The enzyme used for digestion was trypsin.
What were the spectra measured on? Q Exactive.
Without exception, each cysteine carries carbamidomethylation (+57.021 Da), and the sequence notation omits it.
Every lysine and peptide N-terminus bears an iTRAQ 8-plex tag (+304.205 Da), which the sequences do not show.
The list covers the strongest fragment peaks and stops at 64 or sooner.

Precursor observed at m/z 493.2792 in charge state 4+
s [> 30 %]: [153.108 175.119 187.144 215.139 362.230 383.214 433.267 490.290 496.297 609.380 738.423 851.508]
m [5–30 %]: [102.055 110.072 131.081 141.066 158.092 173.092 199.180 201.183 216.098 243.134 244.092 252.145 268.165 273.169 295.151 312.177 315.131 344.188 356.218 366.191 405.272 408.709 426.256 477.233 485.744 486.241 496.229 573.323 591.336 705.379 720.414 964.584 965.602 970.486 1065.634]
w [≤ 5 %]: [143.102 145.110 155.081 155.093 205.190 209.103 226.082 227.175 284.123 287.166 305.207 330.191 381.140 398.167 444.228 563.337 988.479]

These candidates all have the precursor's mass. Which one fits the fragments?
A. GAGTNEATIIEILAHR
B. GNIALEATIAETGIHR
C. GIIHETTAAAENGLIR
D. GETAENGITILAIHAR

Candidate A, GAGTNEATIIEILAHR.

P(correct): 0.99
Peak labels:
362.23: b1
738.42: y6
851.51: y7
496.30: y4
383.21: y3
433.27: b2
175.12: y1
490.29: b3
187.14: internal-TI-CO
609.38: y5
215.14: internal-TI
405.27: a2
102.06: immonium E
110.07: immonium H
243.13: internal-IE
312.18: y2
244.09: internal-NE
1065.63: y9
199.18: internal-II-CO
426.26: y7^2
591.34: b4
705.38: b5
216.10: internal-TN
295.15: y2-NH3
964.58: y8
158.09: y1-NH3
720.41: y6-H2O
366.19: y3-NH3
173.09: internal-AT
573.32: b4-H2O
315.13: internal-NEA
356.22: internal-IIE
209.10: internal-AH
227.18: internal-II
155.08: internal-AT-H2O
226.08: internal-NE-H2O